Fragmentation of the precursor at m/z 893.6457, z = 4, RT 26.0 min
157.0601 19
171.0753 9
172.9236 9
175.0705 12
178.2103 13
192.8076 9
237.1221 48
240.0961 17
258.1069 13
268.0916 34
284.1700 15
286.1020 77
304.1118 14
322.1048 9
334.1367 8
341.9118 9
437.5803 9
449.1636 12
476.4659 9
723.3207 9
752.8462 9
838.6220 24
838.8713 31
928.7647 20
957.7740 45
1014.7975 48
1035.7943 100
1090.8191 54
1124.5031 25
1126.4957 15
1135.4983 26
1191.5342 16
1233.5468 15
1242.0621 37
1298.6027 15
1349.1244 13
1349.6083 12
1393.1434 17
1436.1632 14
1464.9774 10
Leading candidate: DSTYSM[Oxidation]SSTLTLTKDEYERHNSYTC[Carbamidomethyl]EATHK (strong, 90%)
Modifications: oxidation on M6 and carbamidomethylation on C25; Chemical formula: C148H227N41O58S2; Precursor error: +0.6 ppm; Intensity explained: 47%; Backbone bonds with an ion: 10 of 29
What each peak is:
| m/z | ion |
|---|---|
| 175.0705 | a2 |
| 284.1700 | y2 |
| 286.1020 | b3-H2O |
| 304.1118 | b3 |
| 322.1048 | int SM[Oxidation]S |
| 449.1636 | b4-H2O |
| 723.3207 | y17³⁺ |
| 928.7647 | y23³⁺ |
| 957.7740 | y24³⁺ |
| 1035.7943 | y26³⁺ |
| 1191.5342 | y19²⁺ |
| 1233.5468 | y20-NH3²⁺ |
| 1242.0621 | y20²⁺ |
| 1298.6027 | y21²⁺ |
| 1349.1244 | y22²⁺ |
| 1436.1632 | y24²⁺ |

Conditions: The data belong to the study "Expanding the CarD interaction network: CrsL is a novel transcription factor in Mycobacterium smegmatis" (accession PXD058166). Source organism: Mycolicibacterium smegmatis. Conditions of this sample: material: cells; genotype: wild type (untagged); time: stationary phase (24 h); medium: Middlebrook 7H9 with 0.2% glycerol and 0.05% Tween 80; extract: anti-FLAG immunoprecipitation eluate. Enzyme: trypsin. Fragmentation by HCD; spectra measured on Orbitrap Fusion Lumos.